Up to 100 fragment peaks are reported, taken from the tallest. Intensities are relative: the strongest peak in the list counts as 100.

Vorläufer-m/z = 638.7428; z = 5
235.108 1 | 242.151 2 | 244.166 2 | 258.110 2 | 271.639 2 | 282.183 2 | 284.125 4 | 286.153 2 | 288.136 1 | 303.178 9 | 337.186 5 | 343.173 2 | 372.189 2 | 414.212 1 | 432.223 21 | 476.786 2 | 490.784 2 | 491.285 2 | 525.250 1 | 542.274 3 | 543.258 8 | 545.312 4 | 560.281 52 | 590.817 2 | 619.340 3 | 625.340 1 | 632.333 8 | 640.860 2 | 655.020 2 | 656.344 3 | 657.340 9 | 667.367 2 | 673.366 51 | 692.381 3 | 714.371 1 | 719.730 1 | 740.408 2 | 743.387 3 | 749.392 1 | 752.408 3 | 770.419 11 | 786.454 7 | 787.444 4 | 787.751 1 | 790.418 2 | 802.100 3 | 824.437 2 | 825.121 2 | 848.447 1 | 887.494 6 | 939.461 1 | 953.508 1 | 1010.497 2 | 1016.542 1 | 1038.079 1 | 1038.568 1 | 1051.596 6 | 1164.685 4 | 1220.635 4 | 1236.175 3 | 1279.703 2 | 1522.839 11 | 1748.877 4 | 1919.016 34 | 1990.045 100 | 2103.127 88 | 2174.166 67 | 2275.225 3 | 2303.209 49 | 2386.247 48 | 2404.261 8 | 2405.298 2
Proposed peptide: RADEGKLPLALDSRPPSDALAETLLQEQR
Probability: 0.99
Calculated mass: 3188.6790 Da; Mass error: -0.4 ppm; Measured neutral mass: 3188.678 Da
Peak annotations: y2 at 303.18; y3 at 432.22; y4 at 560.28; y5 at 673.37; y5(2+) at 337.19; y6 at 786.45; y7 at 887.49; y8 at 1016.54; b3 at 343.17; b6 at 657.34; b7 at 770.42; b9(2+) at 490.78; b10 at 1051.60; b11 at 1164.69; b12 at 1279.70; b14 at 1522.84; b18 at 1919.02; b19 at 1990.05; b20 at 2103.13; b21 at 2174.17; b22 at 2303.21; b23 at 2404.26; b23(3+) at 802.10; y2-NH3 at 286.15; y3-H2O at 414.21; y4-H2O at 542.27; y4-NH3 at 543.26; y4-H2O(2+) at 271.64; y5-NH3 at 656.34; b7-H2O at 752.41; b23-H2O at 2386.25; a22 at 2275.23; int. LQ at 242.15; int. QE at 258.11; int. PLA at 282.18; b9(2+) M+1 at 491.29

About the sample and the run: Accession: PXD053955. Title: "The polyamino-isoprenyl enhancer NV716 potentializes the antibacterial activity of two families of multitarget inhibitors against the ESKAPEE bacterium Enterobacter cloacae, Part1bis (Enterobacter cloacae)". Sample species: Enterobacter cloacae. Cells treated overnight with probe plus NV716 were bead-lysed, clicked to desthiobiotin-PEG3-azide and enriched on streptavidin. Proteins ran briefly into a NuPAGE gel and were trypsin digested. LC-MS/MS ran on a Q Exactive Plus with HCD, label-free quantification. Proteins were proteolysed with trypsin. Mass spectrometer used: Q Exactive Plus. Fragment m/z values are singly charged equivalents where a charge could be assigned, and as recorded otherwise.